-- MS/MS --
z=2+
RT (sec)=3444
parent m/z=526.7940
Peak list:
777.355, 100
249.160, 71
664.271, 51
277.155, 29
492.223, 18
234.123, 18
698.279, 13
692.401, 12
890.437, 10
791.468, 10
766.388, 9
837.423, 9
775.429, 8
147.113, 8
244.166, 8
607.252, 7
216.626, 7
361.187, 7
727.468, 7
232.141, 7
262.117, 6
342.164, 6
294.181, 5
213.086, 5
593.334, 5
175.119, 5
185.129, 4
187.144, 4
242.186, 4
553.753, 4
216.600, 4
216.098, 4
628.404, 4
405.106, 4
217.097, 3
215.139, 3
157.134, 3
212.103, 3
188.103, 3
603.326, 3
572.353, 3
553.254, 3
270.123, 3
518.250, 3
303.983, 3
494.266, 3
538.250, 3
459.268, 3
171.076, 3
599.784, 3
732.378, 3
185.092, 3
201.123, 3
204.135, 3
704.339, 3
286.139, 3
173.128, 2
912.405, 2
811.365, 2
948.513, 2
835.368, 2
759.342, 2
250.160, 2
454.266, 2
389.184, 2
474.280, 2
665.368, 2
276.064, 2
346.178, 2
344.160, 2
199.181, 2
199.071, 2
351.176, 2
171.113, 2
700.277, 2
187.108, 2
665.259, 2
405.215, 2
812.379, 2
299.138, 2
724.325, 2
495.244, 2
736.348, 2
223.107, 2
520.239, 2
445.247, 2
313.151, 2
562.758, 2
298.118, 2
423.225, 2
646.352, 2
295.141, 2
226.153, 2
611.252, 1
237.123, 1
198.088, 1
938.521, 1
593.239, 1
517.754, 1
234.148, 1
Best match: NFVVVM(ox)VTK - highly likely, 90%
PTMs: oxidation on M6
Chemical formula: C48H81N11O13S
Intensity explained: 13%
Cleavages seen: 5 of 8
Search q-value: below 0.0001
Stretches of unproven order: N1-F2, M6-T8
Peak identities:
* 147.113 = y1
* 234.123 = a2
* 262.117 = b2
* 344.160 = b3-NH3
* 361.187 = b3
* 494.266 = y4
* 593.334 = y5
* 628.404 = y6-CH4SO
* 692.401 = y6
* 727.468 = y7-CH4SO
* 791.468 = y7
Looks chimeric with: NTAYEWIR [z=2] - y1 175.119, b2 216.098, y3 474.280, y4 603.326, y5 766.388, y6 837.423

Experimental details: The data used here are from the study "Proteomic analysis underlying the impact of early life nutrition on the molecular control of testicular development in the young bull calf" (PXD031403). The sample analysed here came from Bos taurus. Sample details: material: testes parenchyma. Cleavage enzyme: trypsin. Acquisition: HCD on Q Exactive.